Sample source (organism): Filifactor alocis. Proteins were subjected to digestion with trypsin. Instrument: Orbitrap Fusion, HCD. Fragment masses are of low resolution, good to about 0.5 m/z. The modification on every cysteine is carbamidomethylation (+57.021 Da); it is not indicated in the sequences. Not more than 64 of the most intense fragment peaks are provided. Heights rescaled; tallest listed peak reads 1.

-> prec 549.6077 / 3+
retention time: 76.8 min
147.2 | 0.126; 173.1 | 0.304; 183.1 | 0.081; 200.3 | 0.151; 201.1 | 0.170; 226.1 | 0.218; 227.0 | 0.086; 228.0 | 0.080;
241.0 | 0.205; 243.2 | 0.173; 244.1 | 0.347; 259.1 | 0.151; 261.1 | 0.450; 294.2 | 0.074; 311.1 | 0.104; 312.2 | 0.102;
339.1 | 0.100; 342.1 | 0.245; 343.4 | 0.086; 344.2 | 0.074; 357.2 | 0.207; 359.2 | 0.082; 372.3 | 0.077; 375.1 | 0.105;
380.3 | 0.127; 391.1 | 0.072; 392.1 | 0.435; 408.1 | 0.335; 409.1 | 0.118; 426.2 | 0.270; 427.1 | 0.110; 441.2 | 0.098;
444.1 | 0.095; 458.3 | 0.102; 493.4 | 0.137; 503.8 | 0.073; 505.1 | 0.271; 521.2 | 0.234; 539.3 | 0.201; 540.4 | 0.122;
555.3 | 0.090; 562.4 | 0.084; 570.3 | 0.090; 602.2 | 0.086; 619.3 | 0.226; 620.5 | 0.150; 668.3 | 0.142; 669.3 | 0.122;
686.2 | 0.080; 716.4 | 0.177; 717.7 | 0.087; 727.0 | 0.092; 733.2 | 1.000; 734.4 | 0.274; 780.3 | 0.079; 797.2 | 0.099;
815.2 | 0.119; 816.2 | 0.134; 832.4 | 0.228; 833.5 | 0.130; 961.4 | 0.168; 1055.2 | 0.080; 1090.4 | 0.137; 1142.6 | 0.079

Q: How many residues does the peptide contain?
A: Its length is 14 residues.

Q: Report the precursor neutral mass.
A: The calculation (m/z − 1.00728) × 3 returns 1645.801 Da.

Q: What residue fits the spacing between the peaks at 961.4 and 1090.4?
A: The gap equals 129.0 and corresponds to glutamate (E), which has a residue mass of 129.0.

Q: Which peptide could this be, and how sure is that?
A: ENLSIEEVNNLMNK [confident]

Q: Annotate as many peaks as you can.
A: y1 = 147.2, y2 = 261.1, y3 = 392.1, y4 = 505.1, y5 = 619.3, y6 = 733.2, y7 = 832.4, y8 = 961.4, y9 = 1090.4, b2 = 244.1, b3 = 357.2, b4 = 444.1, b6 = 686.2, b6^2 = 344.2, b7^2 = 408.1, b10 = 1142.6, y3-NH3 = 375.1, b3-H2O = 339.1, b4-H2O = 426.2, b5-H2O = 539.3, b6-H2O = 668.3, y10^2 or y5-NH3 = 602.2, y6 13C = 734.4, y7 13C = 833.5

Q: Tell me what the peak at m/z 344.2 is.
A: Peak m/z 344.2 -> b6^2: the first 6 residues (ENLSIE), charge 2+.

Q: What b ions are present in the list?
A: b2, b3, b4, b6, b7 and b10.

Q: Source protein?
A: Acetate kinase (ackA, D6GU68), residues 257 to 270.